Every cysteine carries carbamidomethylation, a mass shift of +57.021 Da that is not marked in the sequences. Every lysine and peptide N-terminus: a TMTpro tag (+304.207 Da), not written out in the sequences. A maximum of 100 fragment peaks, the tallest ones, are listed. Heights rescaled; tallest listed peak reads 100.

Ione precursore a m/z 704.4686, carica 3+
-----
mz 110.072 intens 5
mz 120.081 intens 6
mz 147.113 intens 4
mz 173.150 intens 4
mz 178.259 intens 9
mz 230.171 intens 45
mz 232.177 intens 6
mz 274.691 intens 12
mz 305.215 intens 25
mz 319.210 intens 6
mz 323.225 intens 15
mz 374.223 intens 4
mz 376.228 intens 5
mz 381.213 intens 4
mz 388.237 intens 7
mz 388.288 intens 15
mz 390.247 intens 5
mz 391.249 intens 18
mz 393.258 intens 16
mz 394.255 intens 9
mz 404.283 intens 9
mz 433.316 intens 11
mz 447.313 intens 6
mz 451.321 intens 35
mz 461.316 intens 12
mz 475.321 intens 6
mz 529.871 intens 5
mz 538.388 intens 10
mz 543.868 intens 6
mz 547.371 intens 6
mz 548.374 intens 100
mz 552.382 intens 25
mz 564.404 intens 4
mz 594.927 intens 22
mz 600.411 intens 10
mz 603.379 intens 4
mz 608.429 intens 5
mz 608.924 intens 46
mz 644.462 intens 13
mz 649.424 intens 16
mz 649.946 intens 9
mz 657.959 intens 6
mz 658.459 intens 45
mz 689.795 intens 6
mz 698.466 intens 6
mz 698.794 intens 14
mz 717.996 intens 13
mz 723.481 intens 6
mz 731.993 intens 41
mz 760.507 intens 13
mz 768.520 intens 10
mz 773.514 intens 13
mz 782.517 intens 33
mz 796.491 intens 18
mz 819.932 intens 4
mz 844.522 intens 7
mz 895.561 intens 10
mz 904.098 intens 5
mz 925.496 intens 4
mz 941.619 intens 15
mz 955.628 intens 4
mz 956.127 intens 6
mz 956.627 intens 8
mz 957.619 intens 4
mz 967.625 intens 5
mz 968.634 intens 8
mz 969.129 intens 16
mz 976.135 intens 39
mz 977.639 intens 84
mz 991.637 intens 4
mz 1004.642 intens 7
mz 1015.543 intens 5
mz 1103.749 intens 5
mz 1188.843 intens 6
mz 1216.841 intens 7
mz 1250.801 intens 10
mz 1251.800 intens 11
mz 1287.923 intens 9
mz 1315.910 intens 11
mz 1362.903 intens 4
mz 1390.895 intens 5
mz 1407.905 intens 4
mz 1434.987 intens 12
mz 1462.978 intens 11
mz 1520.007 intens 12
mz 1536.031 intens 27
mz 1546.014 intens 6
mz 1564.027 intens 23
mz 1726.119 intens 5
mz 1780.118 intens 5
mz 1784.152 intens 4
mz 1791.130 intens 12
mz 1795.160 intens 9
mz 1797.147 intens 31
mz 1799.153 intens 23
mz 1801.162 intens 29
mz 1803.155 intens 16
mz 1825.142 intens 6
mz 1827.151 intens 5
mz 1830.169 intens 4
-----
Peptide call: RKPLIVFTPK
Conf.: confident, 99%
Lower-ranked matches: n/a
Modified residues: only the fixed ones; Elemental formula: C82[13C]21H174N18[15N]6O21; Precursor mass error: +1.3 ppm; Order not fixed by the main ion series: P3-L4
Ion assignments:
* 548.374 = y2
* 608.924 = b5^2
* 658.459 = b6^2
* 731.993 = b7^2
* 451.321 = y1
* 782.517 = b8^2
* 1536.031 = a8
* 305.215 = tag ion
* 552.382 = b4^2
* 1564.027 = b8
* 796.491 = y4
* 649.424 = y3
* 698.794 = p-NH3^3
* 773.514 = b8-H2O^2
* 1434.987 = a7
* 274.691 = y2^2
* 461.316 = b1
* 1462.978 = b7
* 1315.910 = b6
* 600.411 = b5-NH3^2
* 895.561 = y5
* 1287.923 = a6
* 649.946 = b6-NH3^2
* 1216.841 = b5
* 447.313 = b2^2
* 543.868 = b4-NH3^2
* 1546.014 = b8-H2O
* 1188.843 = a5
* 723.481 = b7-NH3^2
* 120.081 = imm F
* 698.466 = p-H2O^3
* 1103.749 = b4

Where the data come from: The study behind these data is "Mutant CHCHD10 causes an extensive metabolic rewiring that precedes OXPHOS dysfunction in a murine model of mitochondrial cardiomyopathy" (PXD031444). The biological source of the sample is Mus musculus. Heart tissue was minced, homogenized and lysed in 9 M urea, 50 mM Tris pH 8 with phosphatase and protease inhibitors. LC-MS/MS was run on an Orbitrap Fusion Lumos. Experimental condition: material: heart. The proteins had been digested by trypsin. MS/MS on Orbitrap Fusion Lumos, fragmentation by HCD.